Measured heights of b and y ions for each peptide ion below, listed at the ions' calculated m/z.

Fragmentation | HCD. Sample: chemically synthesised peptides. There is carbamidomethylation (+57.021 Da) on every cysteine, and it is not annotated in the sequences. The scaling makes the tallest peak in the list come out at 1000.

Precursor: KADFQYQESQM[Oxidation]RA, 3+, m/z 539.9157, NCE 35
mass=881.415;height=105 "b_7"
mass=865.383;height=179 "y_7"
mass=753.357;height=418 "b_6"
mass=737.325;height=806 "y_6"
mass=608.282;height=821 "y_5"
mass=590.293;height=1000 "b_5"
mass=521.250;height=358 "y_4"
mass=514.727;height=15 "y_8²⁺"
mass=505.733;height=45 "b_8²⁺"
mass=462.235;height=448 "b_4"
mass=433.195;height=45 "y_7²⁺"
mass=393.191;height=567 "y_3"
mass=377.182;height=90 "b_6²⁺"
mass=315.166;height=508 "b_3"
mass=304.645;height=284 "y_5²⁺"
mass=295.650;height=328 "b_5²⁺"
mass=261.129;height=90 "y_4²⁺"
mass=246.156;height=328 "y_2"
mass=200.139;height=194 "b_2"

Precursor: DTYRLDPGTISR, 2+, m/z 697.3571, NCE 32
mass=1219.595;height=20 "b_11"
mass=1132.563;height=20 "b_10"
mass=1019.479;height=30 "b_9"
mass=918.432;height=20 "b_8"
mass=858.468;height=50 "y_8"
mass=764.357;height=720 "b_6"
mass=745.384;height=40 "y_7"
mass=649.330;height=110 "b_5"
mass=639.844;height=240 "y_11²⁺"
mass=630.357;height=1000 "y_6"
mass=589.320;height=20 "y_10²⁺"
mass=536.246;height=30 "b_4"
mass=262.151;height=20 "y_2"
mass=217.082;height=20 "b_2"
mass=175.119;height=90 "y_1"

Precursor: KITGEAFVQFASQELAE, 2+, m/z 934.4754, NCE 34
mass=1279.668;height=116 "b_12"
mass=1192.636;height=390 "b_11"
mass=1121.599;height=316 "b_10"
mass=974.531;height=863 "b_9"
mass=846.472;height=811 "b_8"
mass=768.888;height=442 "b_14²⁺"
mass=747.404;height=768 "b_7"
mass=640.338;height=242 "b_12²⁺"
mass=600.335;height=484 "b_6"
mass=596.822;height=284 "b_11²⁺"
mass=589.283;height=32 "y_5"
mass=561.303;height=505 "b_10²⁺"
mass=529.298;height=411 "b_5"
mass=487.769;height=347 "b_9²⁺"
mass=461.224;height=84 "y_4"
mass=423.740;height=211 "b_8²⁺"
mass=400.255;height=95 "b_4"
mass=343.234;height=221 "b_3"
mass=332.182;height=200 "y_3"
mass=242.186;height=211 "b_2"
mass=219.098;height=1000 "y_2"
mass=148.060;height=768 "y_1"

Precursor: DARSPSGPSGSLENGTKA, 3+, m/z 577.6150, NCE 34
mass=999.449;height=50 "b_11"
mass=963.474;height=220 "y_10"
mass=912.417;height=50 "b_10"
mass=876.442;height=210 "y_9"
mass=855.396;height=60 "b_9"
mass=819.421;height=150 "y_8"
mass=732.389;height=160 "y_7"
mass=671.311;height=1000 "b_7"
mass=619.305;height=250 "y_6"
mass=614.289;height=300 "b_6"
mass=530.767;height=110 "y_11²⁺"
mass=500.228;height=40 "b_11²⁺"
mass=490.262;height=200 "y_5"
mass=456.712;height=20 "b_10²⁺"
mass=430.204;height=150 "b_4"
mass=428.201;height=40 "b_9²⁺"
mass=384.685;height=90 "b_8²⁺"
mass=376.219;height=110 "y_4"
mass=343.172;height=110 "b_3"
mass=336.159;height=50 "b_7²⁺"
mass=319.198;height=50 "y_3"
mass=264.132;height=40 "b_5²⁺"
mass=218.150;height=250 "y_2"
mass=187.071;height=90 "b_2"

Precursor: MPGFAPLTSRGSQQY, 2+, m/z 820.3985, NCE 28
mass=1508.749;height=30 "y_14"
mass=1411.696;height=110 "y_13"
mass=1354.675;height=40 "y_12"
mass=1330.657;height=20 "b_13"
mass=1207.607;height=280 "y_11"
mass=1202.599;height=10 "b_12"
mass=1136.569;height=1000 "y_10"
mass=1039.517;height=40 "y_9"
mass=926.433;height=80 "y_8"
mass=825.385;height=60 "y_7"
mass=754.878;height=390 "y_14²⁺"
mass=738.353;height=20 "y_6"
mass=729.862;height=80 "b_14²⁺"
mass=714.364;height=20 "b_7"
mass=706.352;height=10 "y_13²⁺"
mass=665.832;height=20 "b_13²⁺"
mass=604.307;height=30 "y_11²⁺"
mass=568.788;height=80 "y_10²⁺"
mass=504.228;height=310 "b_5"
mass=433.190;height=140 "b_4"
mass=310.140;height=30 "y_2"
mass=286.122;height=100 "b_3"
mass=229.101;height=70 "b_2"
mass=182.081;height=10 "y_1"

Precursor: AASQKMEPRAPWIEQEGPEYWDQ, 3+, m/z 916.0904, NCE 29
mass=1595.800;height=100 "b_14"
mass=1466.757;height=140 "b_13"
mass=1300.597;height=340 "b_22²⁺"
mass=1243.084;height=200 "b_21²⁺"
mass=1150.044;height=580 "b_20²⁺"
mass=1070.541;height=90 "b_10"
mass=1068.513;height=1000 "b_19²⁺"
mass=955.465;height=560 "b_17²⁺"
mass=926.954;height=600 "b_16²⁺"
mass=894.363;height=130 "y_7"
mass=862.433;height=310 "b_15²⁺"
mass=837.341;height=130 "y_6"
mass=798.404;height=360 "b_14²⁺"
mass=746.350;height=290 "b_7"
mass=733.882;height=310 "b_13²⁺"
mass=677.340;height=260 "b_12²⁺"
mass=617.308;height=130 "b_6"
mass=611.246;height=90 "y_4"
mass=535.774;height=110 "b_10²⁺"
mass=500.256;height=50 "b_9²⁺"
mass=448.183;height=340 "y_3"
mass=358.172;height=150 "b_4"
mass=262.103;height=900 "y_2"
mass=230.114;height=90 "b_3"
mass=147.076;height=850 "y_1"
mass=143.081;height=110 "b_2"

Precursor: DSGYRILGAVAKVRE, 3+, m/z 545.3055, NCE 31
mass=1103.584;height=60 "b_11"
mass=1032.547;height=130 "b_10"
mass=942.573;height=20 "y_9"
mass=933.479;height=590 "b_9"
mass=862.442;height=210 "b_8"
mass=829.489;height=160 "y_8"
mass=805.420;height=60 "b_7"
mass=772.468;height=40 "y_7"
mass=759.941;height=70 "y_14²⁺"
mass=716.425;height=320 "y_13²⁺"
mass=701.430;height=170 "y_6"
mass=692.336;height=110 "b_6"
mass=687.914;height=90 "y_12²⁺"
mass=665.878;height=20 "b_13²⁺"
mass=606.383;height=60 "y_11²⁺"
mass=602.362;height=1000 "y_5"
mass=579.252;height=60 "b_5"
mass=531.325;height=440 "y_4"
mass=516.777;height=30 "b_10²⁺"
mass=471.790;height=40 "y_9²⁺"
mass=467.243;height=130 "b_9²⁺"
mass=431.725;height=70 "b_8²⁺"
mass=415.248;height=100 "y_8²⁺"
mass=403.230;height=280 "y_3"
mass=386.737;height=90 "y_7²⁺"
mass=351.219;height=240 "y_6²⁺"
mass=346.672;height=40 "b_6²⁺"
mass=304.162;height=40 "y_2"
mass=301.685;height=280 "y_5²⁺"
mass=290.130;height=20 "b_5²⁺"
mass=266.166;height=70 "y_4²⁺"
mass=203.066;height=40 "b_2"
mass=148.060;height=130 "y_1"

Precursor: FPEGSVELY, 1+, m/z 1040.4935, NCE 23
mass=893.425;height=100 "y_8"
mass=859.420;height=1000 "b_8"
mass=796.372;height=30 "y_7"
mass=746.336;height=560 "b_7"
mass=667.330;height=40 "y_6"
mass=617.293;height=370 "b_6"
mass=518.225;height=100 "b_5"
mass=431.193;height=30 "b_4"
mass=424.208;height=10 "y_3"
mass=374.171;height=50 "b_3"
mass=245.128;height=30 "b_2"

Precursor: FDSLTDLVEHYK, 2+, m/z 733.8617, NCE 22
mass=1320.611;height=80 "b_11"
mass=1319.648;height=30 "y_11"
mass=1204.621;height=220 "y_10"
mass=1157.547;height=100 "b_10"
mass=1117.589;height=90 "y_9"
mass=1020.488;height=40 "b_9"
mass=1004.505;height=680 "y_8"
mass=903.457;height=360 "y_7"
mass=891.446;height=70 "b_8"
mass=792.377;height=80 "b_7"
mass=788.430;height=220 "y_6"
mass=679.293;height=120 "b_6"
mass=675.346;height=260 "y_5"
mass=660.328;height=200 "y_11²⁺"
mass=602.814;height=1000 "y_10²⁺"
mass=576.278;height=330 "y_4"
mass=564.266;height=90 "b_5"
mass=559.298;height=70 "y_9²⁺"
mass=502.756;height=30 "y_8²⁺"
mass=463.219;height=90 "b_4"
mass=447.235;height=150 "y_3"
mass=350.135;height=300 "b_3"
mass=310.176;height=160 "y_2"
mass=263.103;height=260 "b_2"
mass=147.113;height=90 "y_1"

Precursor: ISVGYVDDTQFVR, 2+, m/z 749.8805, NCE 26
mass=1385.670;height=110 "y_12"
mass=1298.638;height=170 "y_11"
mass=1199.569;height=910 "y_10"
mass=1142.548;height=340 "y_9"
mass=979.484;height=980 "y_8"
mass=880.416;height=1000 "y_7"
mass=849.399;height=10 "b_8"
mass=765.389;height=230 "y_6"
mass=734.372;height=20 "b_7"
mass=693.338;height=100 "y_12²⁺"
mass=650.362;height=260 "y_5"
mass=649.822;height=380 "y_11²⁺"
mass=619.345;height=50 "b_6"
mass=600.288;height=70 "y_10²⁺"
mass=571.777;height=100 "y_9²⁺"
mass=549.314;height=80 "y_4"
mass=520.277;height=130 "b_5"
mass=490.246;height=50 "y_8²⁺"
mass=421.256;height=130 "y_3"
mass=357.213;height=200 "b_4"
mass=300.192;height=40 "b_3"
mass=274.187;height=90 "y_2"
mass=201.123;height=430 "b_2"
mass=175.119;height=180 "y_1"